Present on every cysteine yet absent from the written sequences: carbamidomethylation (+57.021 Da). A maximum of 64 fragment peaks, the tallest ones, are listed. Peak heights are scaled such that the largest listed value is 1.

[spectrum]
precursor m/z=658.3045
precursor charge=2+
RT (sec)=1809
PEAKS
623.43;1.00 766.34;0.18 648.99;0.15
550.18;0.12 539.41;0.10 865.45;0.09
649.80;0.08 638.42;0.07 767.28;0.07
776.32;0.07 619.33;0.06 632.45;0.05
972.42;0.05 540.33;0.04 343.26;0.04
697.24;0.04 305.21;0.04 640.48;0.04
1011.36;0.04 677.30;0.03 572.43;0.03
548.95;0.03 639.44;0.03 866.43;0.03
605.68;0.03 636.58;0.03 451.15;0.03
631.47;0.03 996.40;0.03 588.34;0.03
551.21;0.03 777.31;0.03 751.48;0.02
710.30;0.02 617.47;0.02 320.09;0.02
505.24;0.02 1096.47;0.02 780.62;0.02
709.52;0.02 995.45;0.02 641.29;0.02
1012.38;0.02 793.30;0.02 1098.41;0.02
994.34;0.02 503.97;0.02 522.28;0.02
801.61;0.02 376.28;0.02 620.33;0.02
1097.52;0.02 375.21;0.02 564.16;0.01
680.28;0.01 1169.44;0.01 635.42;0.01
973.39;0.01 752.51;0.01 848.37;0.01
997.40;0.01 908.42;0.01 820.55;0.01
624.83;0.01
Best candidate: GDFMVFNEASAK 0.99
Mods: none; Chemical formula: C58H86N14O19S; Calculated monoisotopic mass: 1314.5914 Da; Error: +2.3 ppm; Matched intensity: 33%; Bonds covered: 9 of 11; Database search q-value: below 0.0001; Measured neutral mass: 1314.594 Da; Residues whose order the peaks leave open: G1-D2, E8-A9
Fragment annotation: 305.21: y3, 505.24: y5, 619.33: y6, 766.34: y7, 865.45: y8, 996.40: y9, 572.43: y10 2+, 320.09: b3, 451.15: b4, 550.18: b5, 697.24: b6, 1011.36: b9, 1098.41: b10, 1169.44: b11, 793.30: b7-H2O, 648.99: precursor-H2O 2+, 551.21: b5 isotope, 620.33: y6 isotope, 767.28: y7 isotope, 866.43: y8 isotope, 997.40: y9 isotope, 1012.38: b9 isotope

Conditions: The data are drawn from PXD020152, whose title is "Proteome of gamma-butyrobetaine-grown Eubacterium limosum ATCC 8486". The sample is from Eubacterium limosum. Experimental condition: strain: ATCC 8486; genome: CP019962.1; material: cells; treatment: gamma-butyrobetaine as growth substrate; dose: 50 mM; medium: defined anaerobic low salt medium. The protease here was trypsin. Data were collected on Orbitrap Fusion. Low-resolution MS/MS; allow 0.5 m/z on fragment masses.